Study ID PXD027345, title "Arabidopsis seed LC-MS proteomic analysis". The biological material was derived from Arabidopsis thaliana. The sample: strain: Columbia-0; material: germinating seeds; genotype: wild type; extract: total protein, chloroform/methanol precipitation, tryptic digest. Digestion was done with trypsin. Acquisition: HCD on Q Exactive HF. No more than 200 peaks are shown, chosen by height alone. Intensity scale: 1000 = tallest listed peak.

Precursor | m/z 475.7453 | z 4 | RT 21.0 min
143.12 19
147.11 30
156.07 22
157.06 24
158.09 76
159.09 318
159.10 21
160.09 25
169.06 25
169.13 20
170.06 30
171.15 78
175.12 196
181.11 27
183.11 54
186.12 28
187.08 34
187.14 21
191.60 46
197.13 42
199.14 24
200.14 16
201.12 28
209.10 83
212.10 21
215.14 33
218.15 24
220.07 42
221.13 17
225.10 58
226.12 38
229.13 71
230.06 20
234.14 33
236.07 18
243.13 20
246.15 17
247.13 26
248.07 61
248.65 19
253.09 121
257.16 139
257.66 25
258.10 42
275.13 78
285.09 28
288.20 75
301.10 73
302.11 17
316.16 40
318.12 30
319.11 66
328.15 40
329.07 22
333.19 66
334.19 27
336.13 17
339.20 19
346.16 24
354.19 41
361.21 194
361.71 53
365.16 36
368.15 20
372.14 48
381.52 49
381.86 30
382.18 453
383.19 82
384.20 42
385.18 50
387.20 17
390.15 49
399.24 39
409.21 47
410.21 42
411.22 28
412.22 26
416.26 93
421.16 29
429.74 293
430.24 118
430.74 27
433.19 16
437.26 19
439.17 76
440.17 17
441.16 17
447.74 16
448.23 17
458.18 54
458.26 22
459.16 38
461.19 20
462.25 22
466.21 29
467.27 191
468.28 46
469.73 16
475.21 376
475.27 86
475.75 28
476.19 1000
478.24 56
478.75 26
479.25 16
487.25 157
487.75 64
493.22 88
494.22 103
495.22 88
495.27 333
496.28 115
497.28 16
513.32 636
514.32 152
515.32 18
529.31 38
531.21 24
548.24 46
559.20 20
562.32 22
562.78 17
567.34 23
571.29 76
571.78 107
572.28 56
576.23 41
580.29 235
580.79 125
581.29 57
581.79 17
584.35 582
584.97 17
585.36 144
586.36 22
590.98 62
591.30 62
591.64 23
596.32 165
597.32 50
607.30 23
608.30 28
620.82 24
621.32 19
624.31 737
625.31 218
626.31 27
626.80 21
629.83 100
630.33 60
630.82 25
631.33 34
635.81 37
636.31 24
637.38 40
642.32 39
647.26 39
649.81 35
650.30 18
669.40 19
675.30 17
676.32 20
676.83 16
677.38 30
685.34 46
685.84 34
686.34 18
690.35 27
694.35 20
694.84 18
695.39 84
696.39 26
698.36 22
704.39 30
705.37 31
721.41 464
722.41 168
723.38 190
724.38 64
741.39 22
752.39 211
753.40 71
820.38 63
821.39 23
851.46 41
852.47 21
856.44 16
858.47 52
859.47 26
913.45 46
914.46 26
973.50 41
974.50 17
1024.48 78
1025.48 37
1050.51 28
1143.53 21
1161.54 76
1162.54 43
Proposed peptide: EGGRIEVWDHHAPQLR
P(correct): 99%
Close rivals: none
Precursor mass error: +1.1 ppm
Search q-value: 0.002
Measured neutral mass: 1898.952 Da
Fragment assignments: 158.09 -> y1-NH3, 159.09 -> imm(W), 160.09 -> imm(W) 13C, 169.06 -> b2-H2O, 175.12 -> y1, 191.60 -> b4-H2O^2+, 209.10 -> internal HA, 215.14 -> internal IE-CO, 225.10 -> internal DH-CO, 226.12 -> internal PQ, 243.13 -> internal IE, 247.13 -> internal HH-CO, 248.65 -> y4-NH3^2+, 253.09 -> internal DH, 257.16 -> y4^2+, 257.66 -> y4^2+ 13C, 275.13 -> internal HH, 288.20 -> y2, 302.11 -> internal WD, 346.16 -> internal HHA, 361.21 -> y6^2+, 361.71 -> y6^2+ 13C, 382.18 -> b4-H2O, 383.19 -> b4-H2O 13C, 387.20 -> y9^3+, 390.15 -> internal DHH, 399.24 -> y3-NH3, 416.26 -> y3, 429.74 -> y7^2+, 430.24 -> y7^2+ 13C, 430.74 -> y7^2+ 13C2, 439.17 -> internal WDH, 440.17 -> internal WDH 13C, 461.19 -> internal DHHA, 475.75 -> precursor^4+, 478.24 -> y8-H2O^2+, 478.75 -> y8-H2O^2+ 13C, 479.25 -> y8-H2O^2+ 13C2, 487.25 -> y8^2+, 487.75 -> y8^2+ 13C, 495.27 -> b5-H2O, 513.32 -> y4, 514.32 -> y4 13C, 515.32 -> y4 13C2, 571.29 -> y9-H2O^2+, 571.78 -> y9-NH3^2+, 572.28 -> y9-NH3^2+ 13C, 576.23 -> internal WDHH, 580.29 -> y9^2+, 580.79 -> y9^2+ 13C, 584.35 -> y5, 585.36 -> y5 13C, 586.36 -> y5 13C2, 590.98 -> y15^3+, 620.82 -> y10-H2O^2+, 621.32 -> y10-H2O^2+ 13C, 624.31 -> b6-H2O, 625.31 -> b6-H2O 13C, 629.83 -> y10^2+, 630.33 -> y10^2+ 13C, 642.32 -> b6, 649.81 -> b11-H2O^2+, 650.30 -> b11-NH3^2+, 694.35 -> y11^2+, 704.39 -> y6-NH3, 721.41 -> y6, 722.41 -> y6 13C, 723.38 -> b7-H2O, 724.38 -> b7-H2O 13C, 741.39 -> b7, 858.47 -> y7, 859.47 -> y7 13C, 973.50 -> y8, 974.50 -> y8 13C, 1024.48 -> b9-H2O, 1025.48 -> b9-H2O 13C, 1161.54 -> b10-H2O, 1162.54 -> b10-H2O 13C